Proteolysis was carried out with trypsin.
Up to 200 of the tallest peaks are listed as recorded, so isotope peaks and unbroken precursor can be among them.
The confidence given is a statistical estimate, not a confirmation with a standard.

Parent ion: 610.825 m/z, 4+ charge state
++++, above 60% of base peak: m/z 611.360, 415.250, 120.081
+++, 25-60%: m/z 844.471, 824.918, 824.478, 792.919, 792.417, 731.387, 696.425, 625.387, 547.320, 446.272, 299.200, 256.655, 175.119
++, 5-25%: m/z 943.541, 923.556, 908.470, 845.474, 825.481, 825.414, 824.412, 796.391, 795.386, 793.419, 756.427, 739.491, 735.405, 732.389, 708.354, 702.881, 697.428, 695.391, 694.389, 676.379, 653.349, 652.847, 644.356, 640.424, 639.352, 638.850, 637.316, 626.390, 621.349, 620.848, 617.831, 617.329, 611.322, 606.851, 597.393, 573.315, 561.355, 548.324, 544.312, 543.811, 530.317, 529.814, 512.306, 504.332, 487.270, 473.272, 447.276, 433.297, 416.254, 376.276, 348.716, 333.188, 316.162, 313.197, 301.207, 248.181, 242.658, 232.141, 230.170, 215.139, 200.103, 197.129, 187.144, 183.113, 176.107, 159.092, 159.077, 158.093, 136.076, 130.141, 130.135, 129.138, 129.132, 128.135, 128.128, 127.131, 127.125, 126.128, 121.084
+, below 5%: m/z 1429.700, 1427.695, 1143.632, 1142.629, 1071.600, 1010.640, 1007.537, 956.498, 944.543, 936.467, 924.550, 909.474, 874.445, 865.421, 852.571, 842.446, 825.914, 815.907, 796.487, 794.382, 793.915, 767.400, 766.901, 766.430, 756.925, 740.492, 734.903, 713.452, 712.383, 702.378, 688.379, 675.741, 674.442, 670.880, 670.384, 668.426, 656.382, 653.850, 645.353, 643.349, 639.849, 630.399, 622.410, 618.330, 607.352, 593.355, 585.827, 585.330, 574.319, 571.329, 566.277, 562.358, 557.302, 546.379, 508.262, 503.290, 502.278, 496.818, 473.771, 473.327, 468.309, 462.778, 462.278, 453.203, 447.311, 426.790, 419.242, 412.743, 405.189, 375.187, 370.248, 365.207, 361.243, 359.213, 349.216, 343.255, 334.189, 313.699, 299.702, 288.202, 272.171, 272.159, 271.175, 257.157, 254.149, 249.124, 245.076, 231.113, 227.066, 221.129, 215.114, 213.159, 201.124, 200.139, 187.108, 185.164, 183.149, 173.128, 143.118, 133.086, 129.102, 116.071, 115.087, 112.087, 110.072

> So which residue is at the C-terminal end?
Arginine (R).

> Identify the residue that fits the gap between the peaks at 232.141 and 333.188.
That is a gap of 101.047, so it matches threonine (T) (residue mass 101.048).

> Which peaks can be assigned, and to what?
112.087 -> R-NH3 immonium, 120.081 -> F immonium, 121.084 -> F immonium iso1, 126.128 -> tag reporter, 127.125 -> tag reporter, 127.131 -> tag reporter, 128.128 -> tag reporter, 128.135 -> tag reporter, 129.132 -> tag reporter, 129.138 -> tag reporter, 130.135 -> tag reporter, 130.141 -> tag reporter, 158.093 -> y1-NH3, 175.119 -> y1, 215.114 -> y2-NH3, 230.170 -> whole tag, 232.141 -> y2, 254.149 -> internal ITG-H2O, 272.159 -> internal ITG, 316.162 -> y3-NH3, 333.188 -> y3, 334.189 -> y3 iso1, 359.213 -> b1, 365.207 -> b4++, 446.272 -> y4, 447.276 -> y4 iso1, 487.270 -> b6++, 543.811 -> b7++, 544.312 -> b7++ iso1, 547.320 -> y5, 548.324 -> y5 iso1, 617.329 -> b8++, 617.831 -> b8++ iso1, 618.330 -> b8++ iso2, 652.847 -> b9++, 653.349 -> b9++ iso1, 653.850 -> b9++ iso2, 676.379 -> y6-H2O, 694.389 -> y6, 695.391 -> y6 iso1, 702.378 -> b10++, 702.881 -> b10++ iso1, 712.383 -> b4-NH3, 766.901 -> b11++, 767.400 -> b11++ iso1, 815.907 -> b12-NH3++, 824.412 -> b12++, 824.918 -> b12++ iso1, 825.414 -> b12++ iso2, 825.914 -> b12++ iso3, 956.498 -> b6-NH3

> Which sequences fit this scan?
[TMT6plex]-EVDRPFLM[Oxidation]AVEDVFTITGR (confident, 99%)
Probable second peptide in the scan: [TMT6plex]-ANPLAQVLSAAM[Oxidation]MLR [z=3] - 288.202 -> y2, 415.250 -> b2, 419.242 -> y3, 512.306 -> b3, 566.277 -> y4, 625.387 -> b4, 637.316 -> y5, 696.425 -> b5, 708.354 -> y6, 795.386 -> y7, 824.478 -> b6, 908.470 -> y8, 923.556 -> b7, 1007.537 -> y9